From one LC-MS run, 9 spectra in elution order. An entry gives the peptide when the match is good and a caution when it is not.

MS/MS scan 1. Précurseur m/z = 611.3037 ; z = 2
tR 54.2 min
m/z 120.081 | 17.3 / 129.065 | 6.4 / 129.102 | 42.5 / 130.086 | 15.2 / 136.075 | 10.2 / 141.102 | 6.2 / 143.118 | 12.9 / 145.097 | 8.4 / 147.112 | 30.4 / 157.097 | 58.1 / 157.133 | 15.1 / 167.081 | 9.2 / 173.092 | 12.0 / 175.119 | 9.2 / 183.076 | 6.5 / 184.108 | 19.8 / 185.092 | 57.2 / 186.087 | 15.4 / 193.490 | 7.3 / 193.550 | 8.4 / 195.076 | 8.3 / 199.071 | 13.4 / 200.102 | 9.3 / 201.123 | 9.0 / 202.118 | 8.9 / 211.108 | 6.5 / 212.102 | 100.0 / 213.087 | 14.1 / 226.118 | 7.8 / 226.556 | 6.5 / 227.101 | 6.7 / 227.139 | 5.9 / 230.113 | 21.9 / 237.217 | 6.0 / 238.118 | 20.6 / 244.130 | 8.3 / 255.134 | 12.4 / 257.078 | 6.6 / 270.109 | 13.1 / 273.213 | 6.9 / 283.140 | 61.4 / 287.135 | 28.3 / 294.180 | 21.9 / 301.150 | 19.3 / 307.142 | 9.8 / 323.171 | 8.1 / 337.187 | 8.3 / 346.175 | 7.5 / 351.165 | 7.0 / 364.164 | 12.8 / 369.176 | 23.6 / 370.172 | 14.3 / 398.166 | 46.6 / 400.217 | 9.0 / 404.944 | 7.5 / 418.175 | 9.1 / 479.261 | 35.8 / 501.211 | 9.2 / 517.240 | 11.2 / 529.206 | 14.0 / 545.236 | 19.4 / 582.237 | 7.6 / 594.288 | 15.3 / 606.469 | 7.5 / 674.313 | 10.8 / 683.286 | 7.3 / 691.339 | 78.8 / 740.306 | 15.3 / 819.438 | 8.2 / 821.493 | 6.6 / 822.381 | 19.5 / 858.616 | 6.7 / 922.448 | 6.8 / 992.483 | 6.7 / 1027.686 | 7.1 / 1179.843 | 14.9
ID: [Carbamidomethyl]-ATAVMPDGQFK
Reliability: fairly confident, 85%
Could also be: none of these (doubtful, 15%)
Cleavages seen: 9 of 10
Peak labels:
  120.081 immonium F
  129.065 b1
  129.102 y1-H2O
  130.086 y1-NH3
  147.112 y1
  202.118 a2
  212.102 b2-H2O
  230.113 b2
  270.109 PDG internal
  283.140 b3-H2O
  294.180 y2
  301.150 b3
  346.175 y6++
  398.166 PDGQ internal
  400.217 b4
  479.261 y4
  545.236 PDGQF internal
  594.288 y5
  674.313 y6-NH3
  691.339 y6
  822.381 y7
  992.483 y9

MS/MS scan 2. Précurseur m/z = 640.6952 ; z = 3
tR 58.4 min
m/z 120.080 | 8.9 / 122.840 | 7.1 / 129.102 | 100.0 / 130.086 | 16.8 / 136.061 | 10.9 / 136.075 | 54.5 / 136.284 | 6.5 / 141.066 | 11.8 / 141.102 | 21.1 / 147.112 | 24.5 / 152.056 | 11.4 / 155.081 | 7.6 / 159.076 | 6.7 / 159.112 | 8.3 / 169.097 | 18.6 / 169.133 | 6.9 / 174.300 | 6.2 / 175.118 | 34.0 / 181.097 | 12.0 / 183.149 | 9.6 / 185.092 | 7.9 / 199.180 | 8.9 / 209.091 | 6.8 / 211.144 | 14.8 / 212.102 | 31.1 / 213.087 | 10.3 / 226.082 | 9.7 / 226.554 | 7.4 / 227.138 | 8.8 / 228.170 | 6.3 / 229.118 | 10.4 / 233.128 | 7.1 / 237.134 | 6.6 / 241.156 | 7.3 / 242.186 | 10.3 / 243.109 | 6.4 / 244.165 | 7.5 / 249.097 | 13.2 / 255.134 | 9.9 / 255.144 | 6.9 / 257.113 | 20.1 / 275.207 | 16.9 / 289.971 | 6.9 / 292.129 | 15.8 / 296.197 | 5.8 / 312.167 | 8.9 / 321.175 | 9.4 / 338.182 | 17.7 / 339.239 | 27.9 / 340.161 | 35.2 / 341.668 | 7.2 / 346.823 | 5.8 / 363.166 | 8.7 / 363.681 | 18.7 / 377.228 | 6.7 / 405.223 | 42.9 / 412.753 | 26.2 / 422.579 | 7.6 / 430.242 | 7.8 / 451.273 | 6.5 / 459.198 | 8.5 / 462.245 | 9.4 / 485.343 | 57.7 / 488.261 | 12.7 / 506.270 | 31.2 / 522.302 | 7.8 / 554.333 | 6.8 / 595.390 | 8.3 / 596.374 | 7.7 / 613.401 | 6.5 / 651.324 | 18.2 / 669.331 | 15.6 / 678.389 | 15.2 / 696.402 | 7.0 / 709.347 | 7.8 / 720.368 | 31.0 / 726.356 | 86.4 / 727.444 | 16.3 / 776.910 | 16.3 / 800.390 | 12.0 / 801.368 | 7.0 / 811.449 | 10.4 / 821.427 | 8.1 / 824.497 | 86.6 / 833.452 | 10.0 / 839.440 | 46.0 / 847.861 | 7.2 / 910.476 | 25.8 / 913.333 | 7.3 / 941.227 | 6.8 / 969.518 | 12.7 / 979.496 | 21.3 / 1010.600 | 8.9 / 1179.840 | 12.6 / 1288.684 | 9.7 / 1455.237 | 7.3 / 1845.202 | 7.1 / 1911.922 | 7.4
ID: [Delta:H(2)C(2)]-AAVHTYGIASVPNQPLKK
Reliability: fairly confident, 90%
Cleavages seen: 13 of 17
Peak labels:
  129.102 y1-H2O
  130.086 y1-NH3
  136.075 immonium Y
  141.066 AS-H2O internal
  141.102 a2
  147.112 y1
  159.076 AS internal
  169.097 b2
  183.149 PL-CO internal
  211.144 PL internal
  212.102 PN internal
  237.134 VH internal
  242.186 LK internal
  243.109 NQ internal
  275.207 y2
  338.182 VHT internal
  339.239 PLK internal
  340.161 PNQ internal
  363.681 b7++
  377.228 a4
  405.223 b4
  412.753 y7++
  459.198 HTYG internal
  485.343 y4
  488.261 b5-H2O
  506.270 b5
  596.374 y5-NH3
  613.401 y5
  651.324 b6-H2O
  669.331 b6
  678.389 PNQPLK internal
  726.356 b7
  727.444 y6
  811.449 a8
  821.427 b8-H2O
  824.497 y7
  839.440 b8
  910.476 b9
  979.496 b10-H2O
  1010.600 y9

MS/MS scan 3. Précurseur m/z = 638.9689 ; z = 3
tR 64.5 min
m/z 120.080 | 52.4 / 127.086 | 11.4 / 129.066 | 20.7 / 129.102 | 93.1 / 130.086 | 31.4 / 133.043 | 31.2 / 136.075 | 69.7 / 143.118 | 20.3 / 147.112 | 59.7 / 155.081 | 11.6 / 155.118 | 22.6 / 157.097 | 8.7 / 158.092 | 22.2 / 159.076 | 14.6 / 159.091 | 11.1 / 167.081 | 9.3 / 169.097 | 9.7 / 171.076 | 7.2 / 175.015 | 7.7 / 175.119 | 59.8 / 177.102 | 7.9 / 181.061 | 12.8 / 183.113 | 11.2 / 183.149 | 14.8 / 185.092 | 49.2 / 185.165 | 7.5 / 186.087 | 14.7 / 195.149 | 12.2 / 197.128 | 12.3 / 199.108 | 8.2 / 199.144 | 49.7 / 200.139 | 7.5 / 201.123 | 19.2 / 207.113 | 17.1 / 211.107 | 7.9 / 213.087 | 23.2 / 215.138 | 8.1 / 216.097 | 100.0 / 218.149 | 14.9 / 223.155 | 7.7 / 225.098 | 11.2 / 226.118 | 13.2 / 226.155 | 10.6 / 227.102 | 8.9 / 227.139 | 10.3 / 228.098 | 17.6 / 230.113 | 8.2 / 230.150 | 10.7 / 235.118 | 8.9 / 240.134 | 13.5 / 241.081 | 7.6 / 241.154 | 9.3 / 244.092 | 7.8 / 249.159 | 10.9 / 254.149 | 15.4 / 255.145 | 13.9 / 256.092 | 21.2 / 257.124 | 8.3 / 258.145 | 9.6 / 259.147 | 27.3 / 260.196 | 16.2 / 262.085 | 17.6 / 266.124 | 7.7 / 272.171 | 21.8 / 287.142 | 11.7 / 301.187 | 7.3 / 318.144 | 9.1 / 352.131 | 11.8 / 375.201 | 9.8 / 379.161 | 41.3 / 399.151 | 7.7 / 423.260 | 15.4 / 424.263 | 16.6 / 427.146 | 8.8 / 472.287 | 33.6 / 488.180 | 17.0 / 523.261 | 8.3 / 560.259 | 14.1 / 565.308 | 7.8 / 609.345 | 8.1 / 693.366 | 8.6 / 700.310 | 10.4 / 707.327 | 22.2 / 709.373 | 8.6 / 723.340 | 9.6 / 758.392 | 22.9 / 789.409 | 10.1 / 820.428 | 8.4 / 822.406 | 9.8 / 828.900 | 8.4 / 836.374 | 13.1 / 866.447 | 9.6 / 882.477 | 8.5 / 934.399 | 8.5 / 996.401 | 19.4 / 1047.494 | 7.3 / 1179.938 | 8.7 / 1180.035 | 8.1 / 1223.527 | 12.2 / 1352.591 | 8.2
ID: [Delta:H(2)C(2)]-TVLSHQGAVC[Carbamidomethyl]EFC[Carbamidomethyl]QPR
Reliability: tentative, 60%
Could also be: none of these (tentative, 40%)
Peak labels:
  120.080 immonium F
  133.043 immonium C(cam)
  158.092 y1-NH3
  175.119 y1
  199.144 a2
  227.139 b2
  255.145 y2-NH3
  272.171 y2
  375.201 b7++
  560.259 y4
  707.327 y5
  820.428 b8
  836.374 y6
  996.401 y7
  1223.527 y10

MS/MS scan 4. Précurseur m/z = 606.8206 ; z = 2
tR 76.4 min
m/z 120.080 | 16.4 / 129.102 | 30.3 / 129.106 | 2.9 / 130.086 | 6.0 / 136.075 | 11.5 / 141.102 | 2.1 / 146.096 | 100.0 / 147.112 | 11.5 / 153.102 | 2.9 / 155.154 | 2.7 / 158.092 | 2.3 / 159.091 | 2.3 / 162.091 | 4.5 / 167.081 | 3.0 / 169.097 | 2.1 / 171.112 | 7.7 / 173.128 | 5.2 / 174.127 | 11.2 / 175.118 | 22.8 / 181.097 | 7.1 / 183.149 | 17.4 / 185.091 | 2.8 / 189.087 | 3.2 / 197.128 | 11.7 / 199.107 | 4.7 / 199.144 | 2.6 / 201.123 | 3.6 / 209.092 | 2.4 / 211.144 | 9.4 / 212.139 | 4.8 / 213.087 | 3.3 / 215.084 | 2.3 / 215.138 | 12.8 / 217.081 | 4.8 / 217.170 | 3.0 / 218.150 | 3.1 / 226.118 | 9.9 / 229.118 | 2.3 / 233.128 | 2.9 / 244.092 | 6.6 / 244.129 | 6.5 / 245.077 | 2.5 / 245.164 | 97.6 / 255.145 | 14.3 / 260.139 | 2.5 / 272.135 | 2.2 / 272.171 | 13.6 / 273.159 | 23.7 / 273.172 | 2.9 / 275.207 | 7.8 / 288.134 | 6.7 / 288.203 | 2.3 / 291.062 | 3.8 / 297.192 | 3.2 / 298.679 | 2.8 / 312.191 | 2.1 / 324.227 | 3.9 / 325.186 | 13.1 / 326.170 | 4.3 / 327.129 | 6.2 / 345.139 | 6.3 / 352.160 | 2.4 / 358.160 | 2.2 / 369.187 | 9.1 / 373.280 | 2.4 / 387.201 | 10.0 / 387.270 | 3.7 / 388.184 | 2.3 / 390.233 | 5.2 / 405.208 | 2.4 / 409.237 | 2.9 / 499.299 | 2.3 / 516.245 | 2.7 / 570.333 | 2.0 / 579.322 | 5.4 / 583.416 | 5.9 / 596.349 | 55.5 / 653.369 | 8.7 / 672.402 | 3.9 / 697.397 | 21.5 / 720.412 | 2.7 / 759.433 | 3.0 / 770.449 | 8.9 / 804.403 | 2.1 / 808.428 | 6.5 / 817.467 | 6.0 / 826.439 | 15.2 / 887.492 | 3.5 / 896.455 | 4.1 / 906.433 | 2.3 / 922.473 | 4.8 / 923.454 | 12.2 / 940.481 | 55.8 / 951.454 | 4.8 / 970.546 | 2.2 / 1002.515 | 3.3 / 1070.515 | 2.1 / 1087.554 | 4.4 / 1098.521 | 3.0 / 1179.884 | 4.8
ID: [Delta:H(2)C(2)]-VFNETPINPR
Reliability: leaning, 80%
Could also be: none of these (doubtful, 20%)
Peak labels:
  120.080 immonium F
  158.092 y1-NH3
  171.112 TP-CO internal
  175.118 y1
  181.097 TP-H2O internal
  183.149 PI-CO internal
  199.107 TP internal
  211.144 PI internal
  244.092 NE internal
  245.164 a2
  272.171 y2
  273.159 b2
  298.679 y5++
  312.191 TPI internal
  325.186 PIN internal
  327.129 NET-H2O internal
  345.139 NET internal
  369.187 b3-H2O
  387.201 b3
  405.208 y7-NH3++
  499.299 y4
  516.245 b4
  579.322 y5-NH3
  596.349 y5
  697.397 y6
  808.428 y7-H2O
  826.439 y7
  922.473 y8-H2O
  923.454 b8-H2O
  940.481 y8
  1070.515 y9-NH3
  1087.554 y9

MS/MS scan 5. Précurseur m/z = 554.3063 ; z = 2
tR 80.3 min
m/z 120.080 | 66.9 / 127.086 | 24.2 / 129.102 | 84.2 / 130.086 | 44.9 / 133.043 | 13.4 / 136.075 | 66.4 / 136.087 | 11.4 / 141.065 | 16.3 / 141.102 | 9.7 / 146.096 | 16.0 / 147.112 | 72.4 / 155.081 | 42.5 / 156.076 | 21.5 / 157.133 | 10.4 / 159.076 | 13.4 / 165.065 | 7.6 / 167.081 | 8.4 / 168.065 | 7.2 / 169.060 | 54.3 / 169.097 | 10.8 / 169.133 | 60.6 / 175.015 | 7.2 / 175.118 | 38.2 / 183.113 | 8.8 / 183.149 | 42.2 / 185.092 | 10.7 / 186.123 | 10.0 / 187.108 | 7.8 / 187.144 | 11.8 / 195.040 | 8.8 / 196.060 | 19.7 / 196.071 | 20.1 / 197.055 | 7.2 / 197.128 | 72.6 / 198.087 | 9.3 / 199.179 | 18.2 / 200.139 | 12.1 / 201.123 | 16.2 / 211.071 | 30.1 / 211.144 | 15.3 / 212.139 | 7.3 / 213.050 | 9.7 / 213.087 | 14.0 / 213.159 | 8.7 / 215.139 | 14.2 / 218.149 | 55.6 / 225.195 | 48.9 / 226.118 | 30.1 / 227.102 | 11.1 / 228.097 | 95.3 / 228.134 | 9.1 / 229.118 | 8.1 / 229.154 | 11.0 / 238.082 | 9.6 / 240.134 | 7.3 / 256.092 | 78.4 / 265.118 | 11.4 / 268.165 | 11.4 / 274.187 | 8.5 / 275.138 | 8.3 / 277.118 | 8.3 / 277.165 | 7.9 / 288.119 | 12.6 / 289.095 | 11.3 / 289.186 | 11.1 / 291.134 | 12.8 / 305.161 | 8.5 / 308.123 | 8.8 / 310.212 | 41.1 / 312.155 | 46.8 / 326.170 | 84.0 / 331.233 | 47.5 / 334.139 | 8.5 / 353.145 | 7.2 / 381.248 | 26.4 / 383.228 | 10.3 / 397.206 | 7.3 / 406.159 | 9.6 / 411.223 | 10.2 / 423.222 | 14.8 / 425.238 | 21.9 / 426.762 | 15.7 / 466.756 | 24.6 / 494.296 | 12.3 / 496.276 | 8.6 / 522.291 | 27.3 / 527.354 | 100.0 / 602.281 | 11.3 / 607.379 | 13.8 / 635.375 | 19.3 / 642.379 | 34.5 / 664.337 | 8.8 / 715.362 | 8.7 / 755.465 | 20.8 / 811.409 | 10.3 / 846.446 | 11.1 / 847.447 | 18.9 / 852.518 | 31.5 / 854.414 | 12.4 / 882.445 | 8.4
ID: [Delta:H(2)C(2)]-DNPLDPVLAK
Reliability: fairly confident, 85%
Could also be: none of these (doubtful, 15%)
Cleavages seen: 7 of 9
Peak labels:
  129.102 y1-H2O
  130.086 y1-NH3
  147.112 y1
  200.139 y2-H2O
  201.123 y2-NH3
  218.149 y2
  228.097 a2
  238.082 b2-H2O
  256.092 b2
  310.212 PVL internal
  312.155 DPV internal
  326.170 PLD internal
  331.233 y3
  353.145 b3
  381.248 PVLA internal
  423.222 PLDP internal
  425.238 LDPV internal
  426.762 y8++
  522.291 PLDPV internal
  527.354 y5
  635.375 PLDPVL internal
  642.379 y6
  755.465 y7
  852.518 y8

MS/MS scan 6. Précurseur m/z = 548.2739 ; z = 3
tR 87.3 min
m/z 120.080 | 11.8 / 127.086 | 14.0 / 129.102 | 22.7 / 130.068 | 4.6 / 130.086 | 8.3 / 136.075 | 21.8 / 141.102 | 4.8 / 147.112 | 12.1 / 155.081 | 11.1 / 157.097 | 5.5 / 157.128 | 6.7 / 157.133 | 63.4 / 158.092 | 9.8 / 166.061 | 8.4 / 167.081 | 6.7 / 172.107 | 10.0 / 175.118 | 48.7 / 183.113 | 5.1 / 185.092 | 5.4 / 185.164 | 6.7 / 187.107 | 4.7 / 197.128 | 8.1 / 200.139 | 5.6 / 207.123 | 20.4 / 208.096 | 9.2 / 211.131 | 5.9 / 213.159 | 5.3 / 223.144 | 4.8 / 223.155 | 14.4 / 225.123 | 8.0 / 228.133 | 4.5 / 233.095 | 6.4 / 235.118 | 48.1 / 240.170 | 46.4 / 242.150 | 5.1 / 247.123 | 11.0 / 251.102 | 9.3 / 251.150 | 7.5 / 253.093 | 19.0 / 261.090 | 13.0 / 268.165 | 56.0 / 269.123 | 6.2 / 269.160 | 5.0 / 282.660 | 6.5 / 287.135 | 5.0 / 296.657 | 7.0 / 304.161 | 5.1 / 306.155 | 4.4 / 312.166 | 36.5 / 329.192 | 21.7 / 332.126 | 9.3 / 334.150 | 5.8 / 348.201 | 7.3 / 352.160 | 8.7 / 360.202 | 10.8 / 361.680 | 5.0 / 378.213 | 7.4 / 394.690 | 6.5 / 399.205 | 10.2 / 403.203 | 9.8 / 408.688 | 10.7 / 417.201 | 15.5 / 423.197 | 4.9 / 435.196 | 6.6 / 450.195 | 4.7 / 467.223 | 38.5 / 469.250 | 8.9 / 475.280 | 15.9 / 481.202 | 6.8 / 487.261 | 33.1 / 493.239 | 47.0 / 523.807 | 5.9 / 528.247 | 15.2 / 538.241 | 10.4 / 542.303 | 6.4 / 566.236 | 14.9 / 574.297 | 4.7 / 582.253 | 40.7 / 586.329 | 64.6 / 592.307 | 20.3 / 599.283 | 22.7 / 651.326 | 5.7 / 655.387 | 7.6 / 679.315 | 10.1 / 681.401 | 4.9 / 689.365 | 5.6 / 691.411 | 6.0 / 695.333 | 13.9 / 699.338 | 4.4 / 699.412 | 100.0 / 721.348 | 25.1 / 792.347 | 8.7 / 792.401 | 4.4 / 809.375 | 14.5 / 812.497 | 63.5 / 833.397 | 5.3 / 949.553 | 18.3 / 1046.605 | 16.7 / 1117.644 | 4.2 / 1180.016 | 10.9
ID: [Delta:H(2)C(2)]-LTHDVELNLDYER
Reliability: fairly confident, 85%
Could also be: none of these (doubtful, 15%)
Cleavages seen: 10 of 12
Peak labels:
  136.075 immonium Y
  158.092 y1-NH3
  175.118 y1
  213.159 a2
  223.144 b2-H2O
  247.123 b4++
  287.135 y2-NH3
  296.657 b5++
  304.161 y2
  352.160 HDV internal
  360.202 b3-H2O
  378.213 b3
  450.195 y3-NH3
  467.223 y3
  481.202 HDVE internal
  493.239 b4
  574.297 b5-H2O
  582.253 y4
  592.307 b5
  695.333 y5
  721.348 b6
  792.347 y6-NH3
  809.375 y6

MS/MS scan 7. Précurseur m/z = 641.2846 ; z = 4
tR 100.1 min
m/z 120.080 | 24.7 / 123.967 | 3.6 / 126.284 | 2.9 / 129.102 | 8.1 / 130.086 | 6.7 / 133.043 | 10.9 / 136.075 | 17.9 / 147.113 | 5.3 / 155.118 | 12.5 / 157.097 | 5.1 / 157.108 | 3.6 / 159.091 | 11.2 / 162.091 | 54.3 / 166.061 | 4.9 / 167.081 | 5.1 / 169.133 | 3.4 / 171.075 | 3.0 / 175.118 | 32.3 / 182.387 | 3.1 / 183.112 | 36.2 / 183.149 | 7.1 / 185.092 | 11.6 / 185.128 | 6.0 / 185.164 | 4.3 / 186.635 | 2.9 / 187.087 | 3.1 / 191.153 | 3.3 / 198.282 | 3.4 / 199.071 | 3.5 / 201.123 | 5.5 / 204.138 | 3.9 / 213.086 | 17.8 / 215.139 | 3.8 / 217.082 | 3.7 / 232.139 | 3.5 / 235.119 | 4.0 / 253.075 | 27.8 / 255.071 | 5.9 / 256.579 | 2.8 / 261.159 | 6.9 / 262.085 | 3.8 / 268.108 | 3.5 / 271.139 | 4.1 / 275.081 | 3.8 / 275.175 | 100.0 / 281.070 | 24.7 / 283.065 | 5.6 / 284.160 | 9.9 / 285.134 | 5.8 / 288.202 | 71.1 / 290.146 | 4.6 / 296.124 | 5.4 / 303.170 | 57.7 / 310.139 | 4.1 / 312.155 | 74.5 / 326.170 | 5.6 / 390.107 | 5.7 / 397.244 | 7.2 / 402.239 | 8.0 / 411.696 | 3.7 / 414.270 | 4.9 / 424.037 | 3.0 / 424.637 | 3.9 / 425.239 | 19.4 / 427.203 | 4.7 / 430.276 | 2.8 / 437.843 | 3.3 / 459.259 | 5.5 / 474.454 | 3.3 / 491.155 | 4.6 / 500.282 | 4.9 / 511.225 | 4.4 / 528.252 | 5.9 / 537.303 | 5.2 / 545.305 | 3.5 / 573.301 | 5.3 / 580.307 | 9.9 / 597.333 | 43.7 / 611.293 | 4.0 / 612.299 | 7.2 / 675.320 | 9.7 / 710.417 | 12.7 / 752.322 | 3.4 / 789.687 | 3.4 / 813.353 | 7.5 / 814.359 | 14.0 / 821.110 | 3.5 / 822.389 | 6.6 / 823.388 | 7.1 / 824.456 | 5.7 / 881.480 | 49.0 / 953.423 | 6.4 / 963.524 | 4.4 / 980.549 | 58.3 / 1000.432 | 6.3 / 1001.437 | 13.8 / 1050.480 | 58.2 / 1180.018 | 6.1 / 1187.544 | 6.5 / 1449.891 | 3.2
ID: [Delta:H(2)C(2)]-VGELPSETC[Carbamidomethyl]NDFHPMFFTHDR
Reliability: fairly confident, 90%
Cleavages seen: 12 of 20
Peak labels:
  120.080 immonium F
  133.043 immonium C(cam)
  155.118 a2
  157.108 y1-H2O
  175.118 y1
  183.112 b2
  284.160 a3
  290.146 y2
  312.155 b3
  390.107 C[Carbamidomethyl]ND internal
  397.244 a4
  411.696 y6++
  425.239 b4
  427.203 y3
  491.155 TC[Carbamidomethyl]ND internal
  511.225 y4-NH3
  528.252 y4
  675.320 y5
  822.389 y6
  953.423 y7
  1050.480 y8
  1187.544 y9

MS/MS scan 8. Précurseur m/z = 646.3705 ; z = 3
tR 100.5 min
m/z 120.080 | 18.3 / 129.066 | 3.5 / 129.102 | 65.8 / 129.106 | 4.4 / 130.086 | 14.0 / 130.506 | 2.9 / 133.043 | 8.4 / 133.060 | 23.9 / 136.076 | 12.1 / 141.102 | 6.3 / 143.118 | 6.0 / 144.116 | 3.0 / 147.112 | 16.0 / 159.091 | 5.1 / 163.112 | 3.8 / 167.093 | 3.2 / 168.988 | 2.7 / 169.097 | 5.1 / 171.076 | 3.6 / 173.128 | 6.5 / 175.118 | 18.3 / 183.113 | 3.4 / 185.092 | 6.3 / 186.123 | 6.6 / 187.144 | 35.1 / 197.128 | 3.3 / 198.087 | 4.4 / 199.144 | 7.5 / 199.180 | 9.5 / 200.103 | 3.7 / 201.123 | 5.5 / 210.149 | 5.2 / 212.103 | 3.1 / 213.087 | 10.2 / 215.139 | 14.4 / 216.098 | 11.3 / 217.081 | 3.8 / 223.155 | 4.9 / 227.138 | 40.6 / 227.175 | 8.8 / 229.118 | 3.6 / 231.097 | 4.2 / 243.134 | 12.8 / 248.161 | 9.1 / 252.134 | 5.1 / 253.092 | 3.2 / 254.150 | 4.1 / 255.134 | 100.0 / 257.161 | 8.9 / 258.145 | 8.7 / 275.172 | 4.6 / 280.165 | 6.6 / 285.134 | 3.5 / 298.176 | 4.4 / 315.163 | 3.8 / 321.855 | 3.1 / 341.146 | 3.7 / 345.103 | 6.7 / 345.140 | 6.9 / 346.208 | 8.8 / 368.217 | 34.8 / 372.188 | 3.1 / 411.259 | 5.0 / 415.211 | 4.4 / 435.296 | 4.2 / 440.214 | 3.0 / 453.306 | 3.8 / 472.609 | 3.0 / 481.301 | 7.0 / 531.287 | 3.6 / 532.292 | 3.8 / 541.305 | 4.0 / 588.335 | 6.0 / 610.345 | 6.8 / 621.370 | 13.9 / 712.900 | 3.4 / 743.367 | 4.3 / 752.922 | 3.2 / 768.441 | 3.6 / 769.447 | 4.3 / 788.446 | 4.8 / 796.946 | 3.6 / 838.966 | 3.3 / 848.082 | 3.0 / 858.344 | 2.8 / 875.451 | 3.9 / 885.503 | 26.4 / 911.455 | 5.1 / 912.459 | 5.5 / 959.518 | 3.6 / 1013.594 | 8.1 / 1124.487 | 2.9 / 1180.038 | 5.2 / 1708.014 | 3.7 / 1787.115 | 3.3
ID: [Delta:H(2)C(2)]-LDIIETNVKPSILEAQK
Reliability: fairly confident, 90%
Cleavages seen: 11 of 16
Peak labels:
  129.102 y1-H2O
  130.086 y1-NH3
  147.112 y1
  227.138 a2
  255.134 b2
  257.161 y2-H2O
  258.145 y2-NH3
  275.172 y2
  280.165 PSI-H2O internal
  298.176 PSI internal
  315.163 TNV internal
  345.140 ETN internal
  346.208 y3
  368.217 b3
  411.259 PSIL internal
  453.306 a4
  481.301 b4
  588.335 y5
  610.345 b5
  788.446 y7
  885.503 y8
  1013.594 y9

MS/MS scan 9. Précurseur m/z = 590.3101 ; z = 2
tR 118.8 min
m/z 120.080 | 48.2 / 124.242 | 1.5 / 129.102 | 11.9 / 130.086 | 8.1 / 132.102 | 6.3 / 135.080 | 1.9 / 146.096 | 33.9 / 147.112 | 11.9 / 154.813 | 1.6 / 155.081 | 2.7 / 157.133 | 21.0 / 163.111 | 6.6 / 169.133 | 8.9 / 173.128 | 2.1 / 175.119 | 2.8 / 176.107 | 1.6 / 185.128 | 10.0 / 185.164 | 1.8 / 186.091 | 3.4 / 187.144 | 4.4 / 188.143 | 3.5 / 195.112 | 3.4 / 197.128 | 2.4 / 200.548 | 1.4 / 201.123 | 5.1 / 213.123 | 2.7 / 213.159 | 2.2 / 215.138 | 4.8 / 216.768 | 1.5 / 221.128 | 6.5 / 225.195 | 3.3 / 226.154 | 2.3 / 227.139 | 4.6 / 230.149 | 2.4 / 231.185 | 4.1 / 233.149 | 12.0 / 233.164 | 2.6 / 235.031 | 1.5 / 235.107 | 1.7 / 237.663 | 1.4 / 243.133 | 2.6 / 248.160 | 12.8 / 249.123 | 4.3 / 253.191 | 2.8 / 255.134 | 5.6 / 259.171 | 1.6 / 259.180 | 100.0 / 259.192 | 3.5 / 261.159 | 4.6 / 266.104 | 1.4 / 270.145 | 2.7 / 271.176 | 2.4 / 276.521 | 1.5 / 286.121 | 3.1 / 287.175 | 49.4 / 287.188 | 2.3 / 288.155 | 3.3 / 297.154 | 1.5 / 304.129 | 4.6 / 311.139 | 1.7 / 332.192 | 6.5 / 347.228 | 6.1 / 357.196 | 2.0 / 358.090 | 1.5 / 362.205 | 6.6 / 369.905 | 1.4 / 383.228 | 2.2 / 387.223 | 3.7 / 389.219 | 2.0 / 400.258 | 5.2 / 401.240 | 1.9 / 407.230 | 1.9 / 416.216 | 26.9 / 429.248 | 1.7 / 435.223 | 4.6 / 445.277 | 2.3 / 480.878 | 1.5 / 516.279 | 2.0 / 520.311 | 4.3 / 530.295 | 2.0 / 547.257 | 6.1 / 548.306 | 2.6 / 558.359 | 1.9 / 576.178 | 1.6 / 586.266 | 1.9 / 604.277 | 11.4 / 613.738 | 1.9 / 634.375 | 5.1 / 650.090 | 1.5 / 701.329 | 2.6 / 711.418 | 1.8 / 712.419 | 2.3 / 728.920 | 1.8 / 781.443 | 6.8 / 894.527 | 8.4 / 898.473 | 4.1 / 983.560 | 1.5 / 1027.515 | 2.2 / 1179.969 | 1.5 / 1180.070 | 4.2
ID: [Delta:H(2)C(2)]-IFEMGPVFTL
Reliability: fairly confident, 90%
Cleavages seen: 7 of 9
Peak labels:
  120.080 immonium F
  132.102 y1
  155.081 GP internal
  169.133 PV-CO internal
  197.128 PV internal
  215.138 y2-H2O
  221.128 FT-CO internal
  233.149 y2
  249.123 FT internal
  259.180 a2
  286.121 MGP internal
  287.175 b2
  362.205 y3-H2O
  416.216 b3
  547.257 b4
  586.266 b5-H2O
  604.277 b5
  701.329 b6

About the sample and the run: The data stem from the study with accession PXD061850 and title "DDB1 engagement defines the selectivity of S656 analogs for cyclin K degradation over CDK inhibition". Sampled organism(s): Homo sapiens. The study characterises S656, a molecular glue degrader that drives CRL4-dependent degradation of cyclin K, found in a phenotypic screen of primary acute myeloid leukemia specimens. Whole-proteome mass spectrometry compared OCI-AML5 cells treated for 5 hours with 8 µM S656 or DMSO vehicle in biological triplicate. Experimental condition: strain: OCI-AML5; material: cells. Proteolysis was carried out with trypsin. Acquisition details: instrument Q Exactive HF, fragmentation HCD.